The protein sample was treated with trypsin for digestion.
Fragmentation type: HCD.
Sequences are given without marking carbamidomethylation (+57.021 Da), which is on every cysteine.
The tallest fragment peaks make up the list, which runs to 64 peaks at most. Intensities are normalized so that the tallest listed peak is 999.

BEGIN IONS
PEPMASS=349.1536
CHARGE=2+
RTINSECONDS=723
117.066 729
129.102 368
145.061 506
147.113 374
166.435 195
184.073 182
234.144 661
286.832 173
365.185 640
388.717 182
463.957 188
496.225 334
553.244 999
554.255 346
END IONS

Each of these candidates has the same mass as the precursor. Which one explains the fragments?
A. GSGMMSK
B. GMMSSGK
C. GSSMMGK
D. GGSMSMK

GSGMMSK, option A. Tally of matched b and y ions: 6 for A, 1 for B, 3 for C and 3 for D.

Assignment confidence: 99%
Fragment annotation: 117.07 a2; 129.10 y1-18; 145.06 b2; 147.11 y1; 184.07 b3-18; 234.14 y2; 365.19 y3; 496.23 y4; 553.24 y5